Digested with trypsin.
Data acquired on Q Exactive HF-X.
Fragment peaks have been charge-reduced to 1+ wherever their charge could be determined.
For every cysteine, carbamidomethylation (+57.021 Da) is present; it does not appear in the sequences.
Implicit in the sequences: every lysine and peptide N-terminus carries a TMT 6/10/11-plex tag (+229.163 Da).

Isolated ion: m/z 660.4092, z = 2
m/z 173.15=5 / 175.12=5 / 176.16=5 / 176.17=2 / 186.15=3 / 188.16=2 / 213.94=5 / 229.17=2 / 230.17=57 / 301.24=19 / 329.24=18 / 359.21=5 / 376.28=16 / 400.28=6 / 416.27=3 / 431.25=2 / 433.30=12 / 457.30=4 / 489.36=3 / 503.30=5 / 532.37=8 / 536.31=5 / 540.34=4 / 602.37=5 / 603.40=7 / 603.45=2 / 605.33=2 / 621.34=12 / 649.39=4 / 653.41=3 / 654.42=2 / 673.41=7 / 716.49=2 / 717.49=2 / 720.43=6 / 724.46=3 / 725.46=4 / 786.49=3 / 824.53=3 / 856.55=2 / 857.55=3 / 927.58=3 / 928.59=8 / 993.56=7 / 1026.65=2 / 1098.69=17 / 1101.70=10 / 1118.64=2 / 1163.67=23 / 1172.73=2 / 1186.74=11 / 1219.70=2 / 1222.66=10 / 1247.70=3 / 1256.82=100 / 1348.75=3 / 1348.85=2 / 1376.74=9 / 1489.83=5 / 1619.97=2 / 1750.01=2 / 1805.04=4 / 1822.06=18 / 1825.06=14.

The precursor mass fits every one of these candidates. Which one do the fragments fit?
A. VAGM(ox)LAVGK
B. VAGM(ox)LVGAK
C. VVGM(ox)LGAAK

Result: A, VAGM(ox)LAVGK.

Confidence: almost certain
Fragment ions: 230.17: whole tag | 301.24: a1 | 329.24: b1 | 376.28: y1 | 433.30: y2 | 532.37: y3 | 603.40: y4 | 400.28: b2 | 457.30: b3 | 540.34: b4-CH4SO | 724.46: b6-CH4SO | 416.27: y2-NH3 | 927.58: y8-CH4SO | 856.55: y7-CH4SO | 716.49: y5